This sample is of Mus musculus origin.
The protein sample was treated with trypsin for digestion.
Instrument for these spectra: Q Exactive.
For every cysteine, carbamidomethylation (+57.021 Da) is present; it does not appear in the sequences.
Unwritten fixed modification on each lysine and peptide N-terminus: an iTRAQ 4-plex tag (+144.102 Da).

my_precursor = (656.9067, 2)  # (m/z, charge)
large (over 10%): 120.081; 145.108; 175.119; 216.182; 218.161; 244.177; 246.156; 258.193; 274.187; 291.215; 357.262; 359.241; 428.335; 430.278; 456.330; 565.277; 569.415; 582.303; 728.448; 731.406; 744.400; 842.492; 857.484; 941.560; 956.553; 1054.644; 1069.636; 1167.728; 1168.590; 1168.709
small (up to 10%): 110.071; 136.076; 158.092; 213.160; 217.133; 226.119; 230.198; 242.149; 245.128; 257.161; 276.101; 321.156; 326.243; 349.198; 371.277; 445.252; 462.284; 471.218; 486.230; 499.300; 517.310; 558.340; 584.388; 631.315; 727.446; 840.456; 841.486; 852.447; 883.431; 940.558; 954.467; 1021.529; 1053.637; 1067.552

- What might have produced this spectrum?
  * VLVILQNDVR, 99%

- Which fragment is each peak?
  274.187  y2
1069.636  y9
145.108  cleaved tag
175.119  y1
456.330  b3
857.484  y7
956.553  y8
357.262  b2
744.400  y6
244.177  b1
569.415  b4
216.182  a1
428.335  a3
631.315  y5
158.092  y1-NH3
213.160  LV internal
326.243  LVI internal
257.161  y2-NH3
486.230  y4-NH3
242.149  LQ internal
471.218  LQND internal
840.456  y7-NH3